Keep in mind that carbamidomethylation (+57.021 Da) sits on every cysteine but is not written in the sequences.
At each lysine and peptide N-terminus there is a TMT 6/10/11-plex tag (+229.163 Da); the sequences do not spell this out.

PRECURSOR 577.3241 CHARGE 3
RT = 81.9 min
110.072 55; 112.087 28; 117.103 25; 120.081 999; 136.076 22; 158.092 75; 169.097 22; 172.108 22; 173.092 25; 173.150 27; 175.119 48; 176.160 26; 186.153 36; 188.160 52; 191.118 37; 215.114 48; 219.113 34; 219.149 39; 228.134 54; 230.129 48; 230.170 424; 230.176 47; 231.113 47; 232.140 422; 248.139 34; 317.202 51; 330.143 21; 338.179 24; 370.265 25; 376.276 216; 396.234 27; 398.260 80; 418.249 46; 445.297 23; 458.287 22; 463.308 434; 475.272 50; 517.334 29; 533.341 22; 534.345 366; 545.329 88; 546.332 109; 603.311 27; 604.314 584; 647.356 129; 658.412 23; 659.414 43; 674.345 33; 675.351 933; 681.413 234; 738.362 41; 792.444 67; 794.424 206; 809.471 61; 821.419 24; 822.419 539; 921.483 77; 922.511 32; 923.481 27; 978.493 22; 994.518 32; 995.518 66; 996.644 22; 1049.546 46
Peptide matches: {"STGEAFVQFASK": "99%"}
PTMs: only the fixed ones; Molecular formula: C73[13C]8H126N16[15N]2O23; Calculated mass: 1728.9452 Da; Error: +3.0 ppm; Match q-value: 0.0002; Observed mass: 1728.950 Da; Stretches of unproven order: none
Peak labels:
376.276 → y(1)
463.308 → y(2)
534.345 → y(3)
681.413 → y(4)
809.471 → y(5)
317.202 → b(1)
418.249 → b(2)
475.272 → b(3)
604.314 → b(4)
675.351 → b(5)
822.419 → b(6)
921.483 → b(7)
1049.546 → b(8)
445.297 → y(2)-18
792.444 → y(5)-17
396.234 → y(5)-18^2
647.356 → a(5)
794.424 → a(6)
191.118 → internal-AF-28
219.113 → internal-AF
228.134 → internal-VQ
120.081 → immonium F
230.170 → intact tag

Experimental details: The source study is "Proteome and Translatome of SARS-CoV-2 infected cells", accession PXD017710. The sample was sourced from Homo sapiens. Recorded for this sample: run type: fraction series; material: cells; fraction: 6. The enzyme used for digestion was trypsin. Mass spectrometer: Q Exactive HF. Fragmentation method: HCD.